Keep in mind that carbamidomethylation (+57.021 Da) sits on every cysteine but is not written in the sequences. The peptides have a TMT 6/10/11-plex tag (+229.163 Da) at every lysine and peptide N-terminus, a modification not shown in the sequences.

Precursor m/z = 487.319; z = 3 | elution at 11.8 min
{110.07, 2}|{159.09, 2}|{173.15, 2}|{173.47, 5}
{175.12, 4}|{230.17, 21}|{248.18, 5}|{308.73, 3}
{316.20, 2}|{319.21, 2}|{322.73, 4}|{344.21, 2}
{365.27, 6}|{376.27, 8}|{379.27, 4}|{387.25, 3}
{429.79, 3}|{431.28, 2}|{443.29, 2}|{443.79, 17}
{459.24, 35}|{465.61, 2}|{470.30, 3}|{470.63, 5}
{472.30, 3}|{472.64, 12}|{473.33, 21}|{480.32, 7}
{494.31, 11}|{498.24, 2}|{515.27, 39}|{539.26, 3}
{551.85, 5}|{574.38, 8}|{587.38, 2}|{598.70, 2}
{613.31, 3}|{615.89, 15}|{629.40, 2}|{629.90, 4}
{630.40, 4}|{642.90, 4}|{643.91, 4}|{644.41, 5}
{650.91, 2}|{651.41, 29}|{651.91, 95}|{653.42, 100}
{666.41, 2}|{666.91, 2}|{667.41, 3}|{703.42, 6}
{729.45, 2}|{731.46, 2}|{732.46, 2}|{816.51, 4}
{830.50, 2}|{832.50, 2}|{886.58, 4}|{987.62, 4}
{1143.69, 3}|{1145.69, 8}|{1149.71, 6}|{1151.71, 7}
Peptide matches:
1. GKIETPK - high, 99%
Modified residues: only the fixed ones; Share of listed intensity explained: 19%; Cleavages seen: 6 of 6; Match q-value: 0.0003; Measured neutral mass: 1458.935 Da; Residues the ladder does not order: none
Assigned peaks: 376.27: y1 | 473.33: y2 | 574.38: y3 | 703.42: y4 | 816.51: y5 | 587.38: y6++ | 322.73: b2++ | 379.27: b3++ | 886.58: b4 | 443.79: b4++ | 987.62: b5 | 494.31: b5++ | 230.17: cleaved tag

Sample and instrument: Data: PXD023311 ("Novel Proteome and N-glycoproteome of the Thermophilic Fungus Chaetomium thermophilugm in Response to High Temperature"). Sample species: Thermochaetoides thermophila. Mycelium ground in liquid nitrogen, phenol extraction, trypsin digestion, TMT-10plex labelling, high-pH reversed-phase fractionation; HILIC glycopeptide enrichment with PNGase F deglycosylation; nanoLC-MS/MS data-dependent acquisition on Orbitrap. The sample: strain: CGMCC 3.17990; material: mycelium; medium: CCM medium; time: 3 days growth; temperature: 30, 50 and 55 °C mixed in one TMT set; fraction: 13. The enzyme used for digestion was trypsin. How were the spectra acquired? On Q Exactive Plus, using HCD.